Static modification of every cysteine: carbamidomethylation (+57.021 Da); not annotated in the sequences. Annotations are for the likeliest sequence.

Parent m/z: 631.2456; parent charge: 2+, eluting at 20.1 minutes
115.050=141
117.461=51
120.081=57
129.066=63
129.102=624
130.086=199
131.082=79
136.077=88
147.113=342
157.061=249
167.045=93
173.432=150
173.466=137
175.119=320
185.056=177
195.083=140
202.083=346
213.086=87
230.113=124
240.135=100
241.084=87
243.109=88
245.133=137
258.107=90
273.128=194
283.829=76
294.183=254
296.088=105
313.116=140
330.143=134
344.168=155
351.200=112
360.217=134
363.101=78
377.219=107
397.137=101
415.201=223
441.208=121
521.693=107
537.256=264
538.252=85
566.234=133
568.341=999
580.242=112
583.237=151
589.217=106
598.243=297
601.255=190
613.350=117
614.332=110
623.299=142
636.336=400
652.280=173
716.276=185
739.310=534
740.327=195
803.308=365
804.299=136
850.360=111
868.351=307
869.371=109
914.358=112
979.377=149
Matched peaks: {"147.11": "y_1", "294.18": "y_2", "441.21": "y_3", "601.26": "y_4", "716.28": "y_5", "803.31": "y_6", "202.08": "b_2", "330.14": "b_3", "129.10": "y_1-H2O", "130.09": "y_1-NH3", "377.22": "y_3-CH4SO", "583.24": "y_4-H2O", "652.28": "y_5-CH4SO", "739.31": "y_6-CH4SO", "868.35": "y_7-CH4SO", "521.69": "y_8-H2O^2+", "185.06": "b_2-NH3", "313.12": "b_3-NH3", "363.10": "int SDC", "120.08": "immonium F"}
Peptide: SNQESDCM(+15.99)FK 99%
Monoisotopic mass: 1260.4751 Da
Cleavages seen: 8 of 9
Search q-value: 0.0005
Source protein: Glycerol-3-phosphate phosphatase (Pgp, Q8CHP8)
Organism: Mus musculus
Residues whose order the peaks leave open: S1-N2

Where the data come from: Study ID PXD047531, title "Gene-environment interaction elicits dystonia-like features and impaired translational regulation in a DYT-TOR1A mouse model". Organism(s): Mus musculus. Protease: trypsin. The instrument was Orbitrap Fusion, and the fragmentation method was HCD.